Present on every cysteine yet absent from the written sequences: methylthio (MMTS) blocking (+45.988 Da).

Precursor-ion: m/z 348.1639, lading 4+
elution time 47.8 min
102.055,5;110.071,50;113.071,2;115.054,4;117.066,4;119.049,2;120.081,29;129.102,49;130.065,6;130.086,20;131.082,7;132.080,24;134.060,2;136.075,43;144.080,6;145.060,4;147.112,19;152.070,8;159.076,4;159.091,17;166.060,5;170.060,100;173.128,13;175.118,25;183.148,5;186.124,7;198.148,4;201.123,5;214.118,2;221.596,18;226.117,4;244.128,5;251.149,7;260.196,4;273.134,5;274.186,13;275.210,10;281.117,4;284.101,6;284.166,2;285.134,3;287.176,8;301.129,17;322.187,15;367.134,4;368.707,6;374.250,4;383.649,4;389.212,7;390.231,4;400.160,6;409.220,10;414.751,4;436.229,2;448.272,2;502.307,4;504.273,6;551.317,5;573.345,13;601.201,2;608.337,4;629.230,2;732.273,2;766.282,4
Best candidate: WYHFDHNDKK (90%)
Mods: none
Precursor mass error: +0.2 ppm
Intensity explained: 38%
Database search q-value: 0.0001
Source protein: Proteasome subunit beta type-6 (PRE7, P23724)
Protein's organism: Saccharomyces cerevisiae
Measured neutral mass: 1388.626 Da
Annotation:
147.112 y1 +K
275.210 y2 +K
390.231 y3 +D
504.273 y4 +N
129.102 y1-H2O
130.086 y1-NH3
244.128 y4-NH3++
367.134 int DHN
400.160 int HFD
110.071 imm H
120.081 imm F
136.075 imm Y
159.091 imm W

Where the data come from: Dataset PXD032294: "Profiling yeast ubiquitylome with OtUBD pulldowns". The sample was taken from Saccharomyces cerevisiae. Sample details: material: whole cell lysate, affinity pulldown eluate; medium: YPD; time: mid-exponential phase. Digestion: trypsin. The mass spectrometer used for acquisition was Q Exactive.